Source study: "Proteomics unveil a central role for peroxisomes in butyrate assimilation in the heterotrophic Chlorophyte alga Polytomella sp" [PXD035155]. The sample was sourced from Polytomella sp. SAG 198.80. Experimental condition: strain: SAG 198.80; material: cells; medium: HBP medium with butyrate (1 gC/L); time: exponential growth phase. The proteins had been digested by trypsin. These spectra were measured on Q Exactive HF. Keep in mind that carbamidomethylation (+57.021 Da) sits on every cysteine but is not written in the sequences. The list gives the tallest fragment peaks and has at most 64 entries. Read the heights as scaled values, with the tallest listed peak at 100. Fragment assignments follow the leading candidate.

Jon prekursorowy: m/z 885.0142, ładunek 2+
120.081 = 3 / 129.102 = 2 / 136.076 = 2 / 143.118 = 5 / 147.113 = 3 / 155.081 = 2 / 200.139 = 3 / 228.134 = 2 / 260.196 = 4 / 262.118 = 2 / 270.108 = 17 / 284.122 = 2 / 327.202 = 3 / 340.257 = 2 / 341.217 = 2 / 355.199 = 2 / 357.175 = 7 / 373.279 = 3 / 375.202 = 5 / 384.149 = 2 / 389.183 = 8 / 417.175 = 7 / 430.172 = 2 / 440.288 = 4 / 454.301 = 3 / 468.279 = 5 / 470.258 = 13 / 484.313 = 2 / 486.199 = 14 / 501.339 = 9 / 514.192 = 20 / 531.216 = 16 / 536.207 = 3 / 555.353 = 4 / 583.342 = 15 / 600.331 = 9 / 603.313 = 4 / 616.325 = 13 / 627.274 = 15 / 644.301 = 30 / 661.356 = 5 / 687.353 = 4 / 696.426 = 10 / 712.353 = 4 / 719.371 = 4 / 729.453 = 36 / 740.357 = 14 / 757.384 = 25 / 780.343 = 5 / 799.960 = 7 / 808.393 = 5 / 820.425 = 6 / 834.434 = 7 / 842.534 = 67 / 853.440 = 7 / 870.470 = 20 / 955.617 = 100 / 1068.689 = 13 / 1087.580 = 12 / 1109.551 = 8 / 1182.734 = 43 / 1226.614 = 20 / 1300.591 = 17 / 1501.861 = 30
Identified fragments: 147.113 = y1+ +K | 260.196 = y2+ +I | 373.279 = y3+ +L | 501.339 = y4+ +Q | 729.453 = y6+ +LD | 842.534 = y7+ +L | 955.617 = y8+ +L | 1182.734 = y10+ +NL | 1501.861 = y13+ +GDF | 799.960 = y14++ +P | 129.102 = y1-H2O+ | 484.313 = y4-NH3+ | 143.118 = a2+ | 155.081 = internal PG | 200.139 = internal NL-CO | 228.134 = internal NL | 262.118 = internal FN | 270.108 = internal PGD | 340.257 = internal LLL | 341.217 = internal NLL | 357.175 = internal LDQ | 375.202 = internal FNL | 417.175 = internal PGDF | 454.301 = internal NLLL | 470.258 = internal LLDQ | 531.216 = internal PGDFN | 644.301 = internal PGDFNL | 120.081 = F immonium
Peptide matches:
  AVPGDFNLLLLDQLIK (prob. 99%)
Modifications: none; Calculated monoisotopic mass: 1768.0135 Da; Mass error: +0.2 ppm; Share of listed intensity explained: 58%; Cleavages seen: 10 of 15; Protein match: pyruvate decarboxylase (PPAR00522_LOCUS19080, A0A7S0VED7); Protein positions: 24-39; Cleavage: one end was not made by the enzyme